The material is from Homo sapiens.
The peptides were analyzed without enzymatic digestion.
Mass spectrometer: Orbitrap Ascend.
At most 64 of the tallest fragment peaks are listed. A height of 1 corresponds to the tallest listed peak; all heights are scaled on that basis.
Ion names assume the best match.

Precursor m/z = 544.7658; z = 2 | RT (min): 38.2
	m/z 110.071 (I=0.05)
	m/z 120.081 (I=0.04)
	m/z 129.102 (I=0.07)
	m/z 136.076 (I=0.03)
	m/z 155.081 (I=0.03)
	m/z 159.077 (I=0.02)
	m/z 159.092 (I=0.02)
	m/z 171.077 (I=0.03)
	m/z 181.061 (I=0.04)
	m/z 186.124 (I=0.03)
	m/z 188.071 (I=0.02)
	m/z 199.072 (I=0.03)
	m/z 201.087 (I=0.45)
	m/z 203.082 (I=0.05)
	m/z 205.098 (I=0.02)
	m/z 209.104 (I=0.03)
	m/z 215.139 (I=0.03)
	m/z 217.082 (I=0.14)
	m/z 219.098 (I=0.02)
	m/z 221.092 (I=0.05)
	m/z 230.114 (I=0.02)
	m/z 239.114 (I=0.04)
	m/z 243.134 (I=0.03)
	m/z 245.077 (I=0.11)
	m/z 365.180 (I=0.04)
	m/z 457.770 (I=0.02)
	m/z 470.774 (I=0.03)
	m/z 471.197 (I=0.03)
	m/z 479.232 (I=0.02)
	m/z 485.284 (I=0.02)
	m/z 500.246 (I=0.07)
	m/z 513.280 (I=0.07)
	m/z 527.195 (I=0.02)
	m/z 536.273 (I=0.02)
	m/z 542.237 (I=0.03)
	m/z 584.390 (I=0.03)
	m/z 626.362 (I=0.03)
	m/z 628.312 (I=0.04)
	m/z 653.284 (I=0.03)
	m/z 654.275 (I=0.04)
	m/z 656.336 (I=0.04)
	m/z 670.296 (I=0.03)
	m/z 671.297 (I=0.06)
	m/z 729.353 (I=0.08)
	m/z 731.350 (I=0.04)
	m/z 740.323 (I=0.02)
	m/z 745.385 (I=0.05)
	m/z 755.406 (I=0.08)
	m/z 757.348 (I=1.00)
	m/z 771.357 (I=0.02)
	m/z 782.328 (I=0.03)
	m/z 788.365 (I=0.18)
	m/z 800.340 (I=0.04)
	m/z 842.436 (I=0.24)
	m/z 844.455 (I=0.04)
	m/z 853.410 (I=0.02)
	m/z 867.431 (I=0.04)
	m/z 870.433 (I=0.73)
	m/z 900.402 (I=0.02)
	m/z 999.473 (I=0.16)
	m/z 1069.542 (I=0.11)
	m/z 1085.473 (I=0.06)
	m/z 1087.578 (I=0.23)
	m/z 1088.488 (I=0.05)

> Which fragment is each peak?
219.10: y2 +EA
745.39: y6
844.46: y7 +V
245.08: b2 +DE
500.25: b4 +VR
628.31: b5 +Q
757.35: b6 +E
870.43: b7 +I
999.47: b8 +E
201.09: y2-H2O
740.32: b6-NH3
853.41: b7-NH3
217.08: a2
729.35: a6
842.44: a7
215.14: int EI-CO
243.13: int EI
513.28: int EVRQ

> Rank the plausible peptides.
DEVRQEIEA (very high, 99%)

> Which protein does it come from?
Dynamin-2 (DNM2, P50570), residues 95 to 103.

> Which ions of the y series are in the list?
y2, y6 and y7.

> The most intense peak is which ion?
Peak m/z 757.348 -> b6: the first 6 residues (DEVRQE), charge 1+.